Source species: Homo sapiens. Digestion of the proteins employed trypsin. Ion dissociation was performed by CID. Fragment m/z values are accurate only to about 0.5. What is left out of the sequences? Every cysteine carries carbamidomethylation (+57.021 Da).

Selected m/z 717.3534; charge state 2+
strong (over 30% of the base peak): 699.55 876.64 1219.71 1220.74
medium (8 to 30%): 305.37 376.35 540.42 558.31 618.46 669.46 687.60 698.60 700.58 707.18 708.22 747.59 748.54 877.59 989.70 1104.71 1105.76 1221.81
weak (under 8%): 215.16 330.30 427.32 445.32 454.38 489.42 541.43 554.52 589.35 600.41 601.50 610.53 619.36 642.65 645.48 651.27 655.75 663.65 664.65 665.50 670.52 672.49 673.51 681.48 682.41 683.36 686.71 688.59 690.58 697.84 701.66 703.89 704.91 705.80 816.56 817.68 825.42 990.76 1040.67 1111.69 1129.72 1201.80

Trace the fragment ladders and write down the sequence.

At charge 2+, a precursor m/z of 717.3534 gives a neutral mass of 1432.692 Da.

y-ion series, C-terminus onward, starting at 19.018 (water plus a proton):
y(n) 305.37: +286.35 = unidentified residues
y(n) 376.35: +70.98 = A
y(n) 489.42: +113.07 = L/I
y(n) 618.46: +129.04 = maybe E
y(n) 747.59: +129.13 = E
y(n) 876.64: +129.05 = E
y(n) 989.70: +113.06 = L/I
y(n) 1104.71: +115.01 = D
y(n) 1219.71: +115.00 = D
From the last y ion to the whole peptide (MH+): 213.99 = a gap (could be D + V, or L/I + T, in either order)

b series, reading in from the N-terminus, initial value a proton (1.007):
b2 215.16: +214.15 = a gap (could be D + V, or L/I + T, in either order)
b3 330.30: +115.14 = D
b4 445.32: +115.02 = D
b5 558.31: +112.99 = L/I
b6 687.60: +129.29 = E
b7 816.56: +128.96 = E
b(n) 1129.72: +313.16 = unidentified residues
Last b ion to MH+ minus water: 285.97 = unidentified residues

These singly charged ions give only part of the sequence: {214.15}DDLEE{129.04}LA{286.35}. I and L are not distinguished.

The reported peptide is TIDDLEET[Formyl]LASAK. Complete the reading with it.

TI accounts for the 214.15 gap (calc. 214.132).
T[Formyl] accounts for the 129.04 gap (calc. 129.043).
SAK accounts for the 286.35 gap (calc. 286.164).
Calculated mass 1432.693 Da; observed 1432.692 Da.

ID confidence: 90%
Peak identities:
305.37 y3
376.35 y4
489.42 y5
618.46 y6
747.59 y7
876.64 y8
989.70 y9
1104.71 y10
1219.71 y11
610.53 y11++
215.16 b2
330.30 b3
445.32 b4
558.31 b5
687.60 b6
816.56 b7
1129.72 b10
600.41 y6-H2O
1201.80 y11-H2O
427.32 b4-H2O
540.42 b5-H2O
669.46 b6-H2O
1040.67 b9-H2O
1111.69 b10-H2O
619.36 y6 M+1
670.52 b6-H2O M+1
688.59 b6 M+1
748.54 y7 M+1
877.59 y8 M+1
990.76 y9 M+1
1105.76 y10 M+1
1220.74 y11 M+1